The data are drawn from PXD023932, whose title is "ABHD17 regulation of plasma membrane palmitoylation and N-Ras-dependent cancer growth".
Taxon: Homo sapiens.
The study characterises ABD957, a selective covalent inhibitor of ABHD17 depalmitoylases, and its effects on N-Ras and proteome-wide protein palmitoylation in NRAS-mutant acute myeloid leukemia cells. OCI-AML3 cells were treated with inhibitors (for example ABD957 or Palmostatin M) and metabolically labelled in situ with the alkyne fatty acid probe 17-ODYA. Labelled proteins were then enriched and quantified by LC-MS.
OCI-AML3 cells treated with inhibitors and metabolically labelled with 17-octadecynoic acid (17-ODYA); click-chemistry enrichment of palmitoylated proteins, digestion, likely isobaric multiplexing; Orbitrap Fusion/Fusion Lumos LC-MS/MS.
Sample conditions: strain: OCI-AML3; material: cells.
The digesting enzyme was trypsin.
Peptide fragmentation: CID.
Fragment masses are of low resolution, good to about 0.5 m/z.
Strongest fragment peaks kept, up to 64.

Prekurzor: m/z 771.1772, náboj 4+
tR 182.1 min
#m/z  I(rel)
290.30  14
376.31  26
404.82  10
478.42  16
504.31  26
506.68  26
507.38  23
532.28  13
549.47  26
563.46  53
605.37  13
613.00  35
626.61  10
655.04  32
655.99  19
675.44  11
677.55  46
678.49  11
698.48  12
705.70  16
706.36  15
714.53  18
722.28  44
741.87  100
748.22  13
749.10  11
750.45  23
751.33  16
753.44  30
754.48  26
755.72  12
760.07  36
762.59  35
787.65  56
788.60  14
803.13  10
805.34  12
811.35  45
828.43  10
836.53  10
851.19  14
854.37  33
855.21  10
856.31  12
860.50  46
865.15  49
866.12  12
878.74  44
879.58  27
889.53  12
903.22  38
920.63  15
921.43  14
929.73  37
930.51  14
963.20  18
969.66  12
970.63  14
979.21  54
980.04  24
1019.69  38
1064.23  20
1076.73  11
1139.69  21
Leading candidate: (tmt)-VIHDNFGIVEGLMTT(fo)VHAITATQK(tmt)
How sure: toss-up, 50%
Other contenders: (tmt)-VIHDNFGIVEGLMTTVHAIT(fo)ATQK(tmt) - long shot, 20%; (tmt)-VIHDNFGIVEGLMT(fo)TVHAITATQK(tmt) - long shot, 20%; something unlisted - long shot, 10%
Localization is not certain.
Protein's organism: Homo sapiens
Assignments, taking the likeliest candidate: 290.30 is b3 2+ | 376.31 is y1 | 404.82 is b5 2+ | 478.42 is b6 2+ | 504.31 is y2 | 506.68 is b7 2+ | 563.46 is b8 2+ | 605.37 is y3 | 613.00 is b9 2+ | 677.55 is b10 2+ | 714.53 is y11 2+ | 762.59 is b12 2+ | 836.53 is y13 2+ | 860.50 is b22 3+ | 865.15 is y14 2+ | 878.74 is b14 2+ | 929.73 is y15 2+ | 979.21 is y16 2+ | 1064.23 is y18 2+